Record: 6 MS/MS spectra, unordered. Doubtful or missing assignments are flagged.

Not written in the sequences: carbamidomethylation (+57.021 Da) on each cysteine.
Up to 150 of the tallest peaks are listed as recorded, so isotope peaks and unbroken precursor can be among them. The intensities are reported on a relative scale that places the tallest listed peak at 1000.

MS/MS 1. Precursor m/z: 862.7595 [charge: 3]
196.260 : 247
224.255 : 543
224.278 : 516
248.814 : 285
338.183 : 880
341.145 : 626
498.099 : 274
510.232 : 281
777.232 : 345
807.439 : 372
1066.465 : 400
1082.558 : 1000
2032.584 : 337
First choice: LQQAFSDAGFPENVFQVVVGDYR (possible)
Ions assigned:
mz,ion
338.183,y_2
341.145,internal-PEN
510.232,y_4
807.439,y_7
1082.558,y_9

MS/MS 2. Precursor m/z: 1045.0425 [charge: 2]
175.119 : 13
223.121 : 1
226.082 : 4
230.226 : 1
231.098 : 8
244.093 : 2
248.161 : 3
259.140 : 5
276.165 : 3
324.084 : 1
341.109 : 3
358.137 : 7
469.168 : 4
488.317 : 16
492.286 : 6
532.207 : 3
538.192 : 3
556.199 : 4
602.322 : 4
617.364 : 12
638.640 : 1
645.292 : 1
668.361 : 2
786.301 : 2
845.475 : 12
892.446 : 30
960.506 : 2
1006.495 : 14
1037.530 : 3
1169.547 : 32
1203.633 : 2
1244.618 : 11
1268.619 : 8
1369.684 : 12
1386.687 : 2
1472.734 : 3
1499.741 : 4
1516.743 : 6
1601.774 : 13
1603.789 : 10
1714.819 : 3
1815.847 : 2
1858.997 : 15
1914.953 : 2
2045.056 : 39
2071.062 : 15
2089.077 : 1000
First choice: TELQTLAESRDVEELVTR (probable)
Calculated mass: 2088.0699 Da
Precursor mass error: +0.3 ppm
Intensity explained: 83%
Source protein: Archaeal A1A0-type ATP synthase, subunit C (atpC, A0A060HTY0)
Order not shown by the fragments: T1-E2, L3-E8, S9-R10, V12-E13, L15-V16
Ions assigned:
mz,ion
175.119,y_1
231.098,b_2
259.140,y_2-NH3
276.165,y_2
488.317,y_4
602.322,y_10^2
617.364,y_5
668.361,b_6-H2O
845.475,y_7
960.506,y_8
1203.633,y_10
1244.618,b_11
1386.687,y_12-NH3
1472.734,b_13
1601.774,b_14
1858.997,y_16
2089.077,p

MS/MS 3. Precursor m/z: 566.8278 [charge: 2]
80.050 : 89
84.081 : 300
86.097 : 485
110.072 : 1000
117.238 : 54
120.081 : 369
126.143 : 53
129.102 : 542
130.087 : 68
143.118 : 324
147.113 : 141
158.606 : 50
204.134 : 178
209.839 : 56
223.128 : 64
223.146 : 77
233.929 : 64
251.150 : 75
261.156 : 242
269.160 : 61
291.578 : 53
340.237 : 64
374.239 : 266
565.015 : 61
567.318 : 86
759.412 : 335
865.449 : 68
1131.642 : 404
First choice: VAFGRLDLGGK (probable)
Calculated mass: 1131.6400 Da
Precursor mass error: +0.9 ppm
Intensity explained: 58%
Source protein: anthranilate synthase (trpE, A0A060HGE2)
Order not shown by the fragments: V1-D7
Ions assigned:
mz,ion
84.081,K-NH3 immonium
86.097,L/I immonium
120.081,F immonium
129.102,y_1-H2O
130.087,y_1-NH3
143.118,a_2
147.113,y_1
204.134,y_2
261.156,y_3
374.239,y_4
759.412,b_7

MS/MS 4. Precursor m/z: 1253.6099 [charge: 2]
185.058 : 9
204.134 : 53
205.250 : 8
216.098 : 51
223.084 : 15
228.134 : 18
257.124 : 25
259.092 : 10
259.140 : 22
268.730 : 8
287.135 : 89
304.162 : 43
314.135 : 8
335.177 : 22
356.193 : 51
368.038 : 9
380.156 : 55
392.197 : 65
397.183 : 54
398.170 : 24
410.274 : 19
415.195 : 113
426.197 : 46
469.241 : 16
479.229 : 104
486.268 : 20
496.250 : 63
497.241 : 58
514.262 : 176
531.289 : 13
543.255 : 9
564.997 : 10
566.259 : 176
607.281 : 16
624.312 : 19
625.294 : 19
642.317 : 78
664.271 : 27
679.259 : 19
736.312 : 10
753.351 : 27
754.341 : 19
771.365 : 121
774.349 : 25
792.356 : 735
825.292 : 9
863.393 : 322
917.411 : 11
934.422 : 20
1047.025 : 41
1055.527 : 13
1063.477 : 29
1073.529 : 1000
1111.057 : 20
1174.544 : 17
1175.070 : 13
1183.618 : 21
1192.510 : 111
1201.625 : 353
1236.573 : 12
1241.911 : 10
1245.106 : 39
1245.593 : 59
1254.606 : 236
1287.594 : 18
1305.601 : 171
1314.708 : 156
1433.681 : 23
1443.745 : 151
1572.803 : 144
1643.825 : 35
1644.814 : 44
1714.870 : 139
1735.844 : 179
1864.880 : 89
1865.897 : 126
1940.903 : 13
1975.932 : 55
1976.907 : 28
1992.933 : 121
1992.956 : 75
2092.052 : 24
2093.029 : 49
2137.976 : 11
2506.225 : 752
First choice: SAGAQVQEYEEIKPIAPESSGMGK (confident)
Calculated mass: 2505.2057 Da
Precursor mass error: -0.2 ppm
Intensity explained: 86%
Source protein: Uncharacterized protein (NVIE_005330, A0A060HDC1)
Order not shown by the fragments: S1-G3, P14-I15, P17-E18, G23-K24
Ions assigned:
mz,ion
204.134,y_2
216.098,b_3
228.134,internal-QV
257.124,internal-GAQ
259.092,internal-EE
259.140,a_4
287.135,b_4
314.135,internal-PES
335.177,y_3
356.193,internal-QVQ
392.197,y_4
397.183,b_5-H2O
398.170,b_5-NH3
410.274,internal-KPIA
415.195,b_5
479.229,y_5
486.268,a_6
496.250,b_6-H2O
497.241,b_6-NH3
514.262,b_6
566.259,y_6
624.312,b_7-H2O
625.294,b_7-NH3
642.317,b_7
753.351,b_8-H2O
754.341,b_8-NH3
771.365,b_8
774.349,y_8-H2O
792.356,y_8
863.393,y_9
917.411,b_9-NH3
934.422,b_9
1055.527,y_11-H2O
1063.477,b_10
1073.529,y_11
1183.618,y_12-H2O
1192.510,b_11
1201.625,y_12
1245.106,p-NH3^2
1287.594,b_12-H2O
1305.601,b_12
1314.708,y_13
1433.681,b_13
1443.745,y_14
1572.803,y_15
1643.825,b_15
1714.870,b_16
1735.844,y_16
1864.880,y_17
1865.897,y_17+i
1975.932,y_18-NH3
1992.956,y_18
2092.052,y_19
2506.225,p

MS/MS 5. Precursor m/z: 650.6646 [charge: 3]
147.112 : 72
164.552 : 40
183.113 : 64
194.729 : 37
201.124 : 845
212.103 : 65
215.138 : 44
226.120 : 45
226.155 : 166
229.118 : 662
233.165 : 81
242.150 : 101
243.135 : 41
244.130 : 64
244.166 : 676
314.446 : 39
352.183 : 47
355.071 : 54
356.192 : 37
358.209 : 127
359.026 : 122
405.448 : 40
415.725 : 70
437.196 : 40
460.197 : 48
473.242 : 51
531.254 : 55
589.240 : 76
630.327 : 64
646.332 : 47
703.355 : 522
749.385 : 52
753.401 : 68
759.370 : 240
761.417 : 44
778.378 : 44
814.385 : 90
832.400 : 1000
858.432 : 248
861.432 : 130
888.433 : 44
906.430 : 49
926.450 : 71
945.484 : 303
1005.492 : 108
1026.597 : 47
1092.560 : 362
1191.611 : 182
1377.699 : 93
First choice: VETDKWVFIEGCKNPK (confident)
Calculated mass: 1948.9717 Da
Precursor mass error: +0.1 ppm
Intensity explained: 83%
Source protein: Archaeal thermosome (ths5, A0A060HJE7)
Order not shown by the fragments: V1-E2, T3-D4, C12-K13
Ions assigned:
mz,ion
147.112,y_1
201.124,a_2
212.103,internal-NP
215.138,internal-IE-CO
226.155,y_2-H2O
229.118,b_2
243.135,internal-IE
244.130,internal-DK
244.166,y_2
352.183,y_6^2
358.209,y_3
460.197,internal-GCKN
473.242,y_8^2
531.254,internal-TDKW
646.332,y_5
703.355,y_6
753.401,y_12^2
759.370,b_6
814.385,y_7-H2O
832.400,y_7
858.432,b_7
861.432,y_14^2
945.484,y_8
1005.492,b_8
1092.560,y_9
1191.611,y_10
1377.699,y_11

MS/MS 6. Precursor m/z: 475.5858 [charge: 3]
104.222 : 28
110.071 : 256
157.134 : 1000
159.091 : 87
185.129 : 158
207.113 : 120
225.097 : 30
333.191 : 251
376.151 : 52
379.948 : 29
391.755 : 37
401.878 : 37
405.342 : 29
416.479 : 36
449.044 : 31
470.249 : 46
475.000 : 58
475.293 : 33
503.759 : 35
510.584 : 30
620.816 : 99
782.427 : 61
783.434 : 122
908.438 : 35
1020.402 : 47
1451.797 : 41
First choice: ALSFSHGAAIHWK (probable)
Calculated mass: 1423.7361 Da
Precursor mass error: -0.3 ppm
Intensity explained: 73%
Source protein: Ketol-acid reductoisomerase (NADP(+)) (ilvC, A0A060HPS6)
Order not shown by the fragments: A1-L2, S3-F4, S5-H6, G7-I10, W12-K13
Ions assigned:
mz,ion
110.071,H immonium
157.134,a_2
159.091,W immonium
185.129,b_2
225.097,internal-SH
333.191,y_2
470.249,y_3
503.759,y_9^2
620.816,y_11^2
782.427,y_7

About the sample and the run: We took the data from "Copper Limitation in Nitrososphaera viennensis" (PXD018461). The sample under study is from Nitrososphaera viennensis EN76. The peptides result from digestion with trypsin. Instrument = Q Exactive Plus. Multiply charged fragments may be listed at their singly charged m/z, since the data were charge-deconvoluted.